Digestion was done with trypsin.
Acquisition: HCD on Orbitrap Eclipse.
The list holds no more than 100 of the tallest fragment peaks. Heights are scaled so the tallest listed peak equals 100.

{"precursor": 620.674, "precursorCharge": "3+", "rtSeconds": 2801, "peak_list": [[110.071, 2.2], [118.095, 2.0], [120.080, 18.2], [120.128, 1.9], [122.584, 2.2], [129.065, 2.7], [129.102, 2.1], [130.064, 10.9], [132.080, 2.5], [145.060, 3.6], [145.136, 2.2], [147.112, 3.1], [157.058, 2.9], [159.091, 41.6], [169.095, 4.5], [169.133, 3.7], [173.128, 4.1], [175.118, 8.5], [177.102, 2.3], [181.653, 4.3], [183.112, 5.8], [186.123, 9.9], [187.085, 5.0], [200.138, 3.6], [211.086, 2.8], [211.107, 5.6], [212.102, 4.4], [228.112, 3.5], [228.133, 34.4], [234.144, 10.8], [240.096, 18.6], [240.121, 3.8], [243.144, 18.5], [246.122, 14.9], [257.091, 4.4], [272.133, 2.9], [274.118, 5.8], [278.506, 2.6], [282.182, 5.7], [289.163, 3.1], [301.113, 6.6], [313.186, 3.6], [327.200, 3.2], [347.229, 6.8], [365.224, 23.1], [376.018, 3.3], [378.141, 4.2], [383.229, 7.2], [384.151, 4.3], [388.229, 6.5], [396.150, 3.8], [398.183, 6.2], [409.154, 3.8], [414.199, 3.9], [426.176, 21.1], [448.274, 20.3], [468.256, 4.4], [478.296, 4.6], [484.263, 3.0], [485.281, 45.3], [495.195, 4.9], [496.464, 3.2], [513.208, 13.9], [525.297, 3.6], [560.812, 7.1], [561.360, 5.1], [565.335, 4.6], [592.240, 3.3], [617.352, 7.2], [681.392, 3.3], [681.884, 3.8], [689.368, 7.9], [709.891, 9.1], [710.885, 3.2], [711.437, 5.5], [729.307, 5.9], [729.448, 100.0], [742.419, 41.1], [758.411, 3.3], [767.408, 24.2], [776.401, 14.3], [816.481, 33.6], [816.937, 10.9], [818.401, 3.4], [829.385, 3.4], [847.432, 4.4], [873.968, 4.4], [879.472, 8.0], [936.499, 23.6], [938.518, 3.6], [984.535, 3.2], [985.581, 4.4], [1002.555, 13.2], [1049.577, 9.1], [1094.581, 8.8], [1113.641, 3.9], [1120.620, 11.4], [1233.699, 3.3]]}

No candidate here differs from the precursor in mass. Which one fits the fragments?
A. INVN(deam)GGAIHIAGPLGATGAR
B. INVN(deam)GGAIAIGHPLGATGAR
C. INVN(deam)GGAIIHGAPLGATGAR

Answer: B (INVN(deam)GGAIAIGHPLGATGAR). Matches (b and y ions) = 13 for A, 17 for B and 13 for C.

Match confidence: very high
What each peak is: 110.071 imm(H); 175.118 y1; 200.138 a2; 211.107 b2-NH3; 228.133 b2; 301.113 N(deam)GGA internal; 313.186 GAIA internal; 327.200 b3; 525.297 y11 2+; 560.812 y12 2+; 617.352 y13 2+; 681.392 y15 2+; 709.891 y16 2+; 742.419 y8; 758.411 y17-H2O 2+; 767.408 y17 2+; 816.937 y18 2+; 873.968 y19 2+; 879.472 y9; 936.499 y10; 1049.577 y11; 1120.620 y12; 1233.699 y13